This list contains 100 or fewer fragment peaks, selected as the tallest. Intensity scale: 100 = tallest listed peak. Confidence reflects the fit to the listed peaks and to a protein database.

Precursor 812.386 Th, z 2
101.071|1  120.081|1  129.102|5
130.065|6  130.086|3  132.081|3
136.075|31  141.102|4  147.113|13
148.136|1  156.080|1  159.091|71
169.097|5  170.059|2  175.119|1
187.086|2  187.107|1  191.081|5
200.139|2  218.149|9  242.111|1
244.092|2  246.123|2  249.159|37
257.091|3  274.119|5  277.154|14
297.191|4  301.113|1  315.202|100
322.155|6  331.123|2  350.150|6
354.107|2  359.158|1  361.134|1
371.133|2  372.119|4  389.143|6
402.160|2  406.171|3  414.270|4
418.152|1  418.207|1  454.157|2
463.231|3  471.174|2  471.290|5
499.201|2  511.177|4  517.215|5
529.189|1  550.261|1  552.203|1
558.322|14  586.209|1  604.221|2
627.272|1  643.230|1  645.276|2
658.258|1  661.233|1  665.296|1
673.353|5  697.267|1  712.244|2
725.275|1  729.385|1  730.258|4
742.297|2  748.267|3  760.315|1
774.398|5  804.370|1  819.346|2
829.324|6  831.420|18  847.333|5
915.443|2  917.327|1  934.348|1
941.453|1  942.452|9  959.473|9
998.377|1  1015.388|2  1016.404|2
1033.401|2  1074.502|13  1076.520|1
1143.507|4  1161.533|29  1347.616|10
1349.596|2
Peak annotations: y1 +K = 147.113 | y2 +A = 218.149 | y3 +P = 315.202 | y4 +V = 414.270 | y5 +G = 471.290 | y6 +S = 558.322 | y7 +D = 673.353 | y8 +T = 774.398 | y9 +G = 831.420 | y10 +Q = 959.473 | y11 +D = 1074.502 | y12 +S = 1161.533 | y13 +W = 1347.616 | b2 +LY = 277.154 | b3 +W = 463.231 | b4 +S = 550.261 | b5 +D = 665.296 | y1-H2O = 129.102 | y1-NH3 = 130.086 | y2-H2O = 200.139 | y3-H2O = 297.191 | y10-NH3 = 942.452 | a2 = 249.159 | PA-CO internal = 141.102 | PA internal = 169.097 | DQ internal = 244.092 | WS-CO internal = 246.123 | WS internal = 274.119 | DQG internal = 301.113 | YW-CO internal = 322.155 | SDQ internal = 331.123 | YW internal = 350.150 | DSGV internal = 359.158 | GTDS internal = 361.134 | WSD-H2O internal = 371.133 | WSD internal = 389.143 | DQGT internal = 402.160 | Imm-Q = 101.071 | Imm-Y = 136.075 | Imm-W = 159.091
Best hit: LYWSDQGTDSGVPAK, 99%
Modifications: none
Chemical formula: C72H106N18O25
Calculated mass: 1622.7577 Da
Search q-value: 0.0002
Order not fixed by the main ion series: L1-Y2

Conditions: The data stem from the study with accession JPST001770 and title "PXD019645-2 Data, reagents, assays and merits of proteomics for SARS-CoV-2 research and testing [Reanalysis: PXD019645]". Peptides were produced with trypsin as the protease. For these measurements the instrument was Orbitrap Fusion Lumos.